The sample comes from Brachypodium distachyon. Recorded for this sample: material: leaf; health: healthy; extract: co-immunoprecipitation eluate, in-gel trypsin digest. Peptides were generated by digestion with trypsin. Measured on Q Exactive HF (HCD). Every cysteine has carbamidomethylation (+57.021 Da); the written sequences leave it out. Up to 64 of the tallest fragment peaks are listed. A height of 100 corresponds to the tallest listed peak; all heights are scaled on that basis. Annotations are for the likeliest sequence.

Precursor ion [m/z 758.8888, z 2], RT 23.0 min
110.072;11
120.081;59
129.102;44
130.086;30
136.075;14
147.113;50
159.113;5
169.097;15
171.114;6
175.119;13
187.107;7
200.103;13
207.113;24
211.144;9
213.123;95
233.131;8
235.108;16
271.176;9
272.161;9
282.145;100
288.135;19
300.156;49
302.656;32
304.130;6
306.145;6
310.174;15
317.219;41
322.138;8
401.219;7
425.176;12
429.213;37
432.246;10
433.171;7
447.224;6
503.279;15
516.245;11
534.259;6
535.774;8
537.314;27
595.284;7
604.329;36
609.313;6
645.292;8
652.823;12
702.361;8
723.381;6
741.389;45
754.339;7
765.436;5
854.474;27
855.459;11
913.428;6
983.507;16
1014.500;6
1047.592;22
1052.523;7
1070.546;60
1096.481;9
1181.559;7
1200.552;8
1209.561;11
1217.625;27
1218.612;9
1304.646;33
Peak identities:
110.072,imm. H
120.081,imm. F
129.102,y1-H2O
130.086,y1-NH3
147.113,y1
159.113,int(VS-CO)
169.097,int(VS-H2O)
171.114,int(GL)
187.107,int(VS)
207.113,int(SF-CO)
213.123,b2
235.108,int(SF)
272.161,a3
282.145,b3-H2O
300.156,b3
304.130,int(SFS-H2O)
317.219,y3
322.138,int(SFS)
425.176,int(HTAD)
429.213,b4-H2O
432.246,y4
447.224,b4
503.279,y5
516.245,b5-H2O
534.259,b5
535.774,y10(2+)
604.329,y6
609.313,y11(2+)
645.292,b6-H2O
652.823,y12(2+)
702.361,y13(2+)
723.381,y7-H2O
741.389,y7
854.474,y8
983.507,y9
1070.546,y10
1200.552,b11
1217.625,y11
1304.646,y12
Suggested sequence: [+42.0106]-AVSFSELHTADGLK [almost certain]
Modifications: acetylation on the N-terminus
Bonds covered: 12 of 13
Source protein: Translation elongation factor EF1B beta/delta subunit guanine nucleotide exchange domain-containing protein (LOC100821681, I1GRG5)
Species: Brachypodium distachyon
Neutral mass: 1515.763 Da
Order not fixed by the main ion series: G12-L13